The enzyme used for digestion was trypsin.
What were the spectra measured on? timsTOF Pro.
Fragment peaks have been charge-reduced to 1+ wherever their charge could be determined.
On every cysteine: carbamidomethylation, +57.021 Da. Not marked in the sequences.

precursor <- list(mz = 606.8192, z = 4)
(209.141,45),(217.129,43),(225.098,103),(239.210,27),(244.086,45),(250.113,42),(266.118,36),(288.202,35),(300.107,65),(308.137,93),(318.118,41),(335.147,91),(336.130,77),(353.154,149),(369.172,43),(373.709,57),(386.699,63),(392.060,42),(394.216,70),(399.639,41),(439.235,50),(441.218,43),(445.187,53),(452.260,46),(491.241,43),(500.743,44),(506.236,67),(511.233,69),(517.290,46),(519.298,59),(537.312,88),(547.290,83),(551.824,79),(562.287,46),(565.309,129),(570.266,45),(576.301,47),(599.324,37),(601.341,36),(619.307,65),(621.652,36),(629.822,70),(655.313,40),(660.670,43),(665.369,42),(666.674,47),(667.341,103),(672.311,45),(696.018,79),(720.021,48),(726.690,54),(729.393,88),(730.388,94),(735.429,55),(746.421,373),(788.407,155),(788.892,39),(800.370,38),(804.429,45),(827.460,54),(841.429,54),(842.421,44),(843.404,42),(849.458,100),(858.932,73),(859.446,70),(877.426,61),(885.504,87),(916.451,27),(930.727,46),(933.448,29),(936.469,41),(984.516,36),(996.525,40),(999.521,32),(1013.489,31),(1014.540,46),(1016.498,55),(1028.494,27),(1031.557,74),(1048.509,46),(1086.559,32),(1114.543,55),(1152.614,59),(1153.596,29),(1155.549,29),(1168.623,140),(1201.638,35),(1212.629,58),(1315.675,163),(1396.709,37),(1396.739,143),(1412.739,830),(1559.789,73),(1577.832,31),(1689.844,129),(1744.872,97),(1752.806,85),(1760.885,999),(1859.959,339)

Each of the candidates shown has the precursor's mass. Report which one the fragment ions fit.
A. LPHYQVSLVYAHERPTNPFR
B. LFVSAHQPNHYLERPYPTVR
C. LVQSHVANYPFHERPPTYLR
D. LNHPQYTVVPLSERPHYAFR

The answer is C. The b and y ions that match come to 3 for A, 0 for B, 14 for C and 0 for D.

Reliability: 99%
Fragment matches:
288.202 → y2
746.421 → y6
373.709 → y6^2+
1031.557 → y8
1168.623 → y9
1315.675 → y10
439.235 → y10^3+
1412.739 → y11
788.407 → y12^2+
1689.844 → y13
1760.885 → y14
1859.959 → y15
565.309 → b5
849.458 → b8
729.393 → y6-NH3
885.504 → y7-NH3
1014.540 → y8-NH3
576.301 → y9-NH3^2+
547.290 → b5-H2O
537.312 → a5
1212.629 → parent^2+
225.098 → SH internal
335.147 → QSH-H2O internal
353.154 → QSH internal
452.260 → RPPT internal
511.233 → PFHE internal